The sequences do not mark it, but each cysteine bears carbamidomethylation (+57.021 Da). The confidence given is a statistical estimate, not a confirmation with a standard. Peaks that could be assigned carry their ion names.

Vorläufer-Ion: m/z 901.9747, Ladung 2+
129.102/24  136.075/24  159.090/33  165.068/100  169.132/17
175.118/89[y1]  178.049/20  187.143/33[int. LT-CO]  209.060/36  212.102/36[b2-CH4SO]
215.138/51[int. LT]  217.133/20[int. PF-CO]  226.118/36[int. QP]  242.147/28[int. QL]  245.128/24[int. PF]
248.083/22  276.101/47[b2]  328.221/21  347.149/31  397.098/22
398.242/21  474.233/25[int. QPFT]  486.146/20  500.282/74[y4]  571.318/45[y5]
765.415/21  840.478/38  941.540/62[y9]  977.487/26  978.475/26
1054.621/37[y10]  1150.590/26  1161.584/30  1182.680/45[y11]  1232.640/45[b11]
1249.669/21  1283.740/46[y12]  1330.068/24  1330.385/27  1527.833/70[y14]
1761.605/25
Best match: M[Oxidation]QPFTQLTGLVAPLDR, 0.99
Modified residues: oxidation on M1
Bonds covered: 8 of 15
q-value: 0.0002
Source protein: 3-isopropylmalate dehydratase small subunit (leuD, A0A0K2GJQ3)
Position in protein: 1-16
Organism: Nitrospira moscoviensis
Precursor neutral mass: 1801.935 Da

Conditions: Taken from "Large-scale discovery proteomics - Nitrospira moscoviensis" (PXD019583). Derived from Nitrospira moscoviensis. Enzymatic digestion was performed using trypsin. The spectra were recorded on Q Exactive.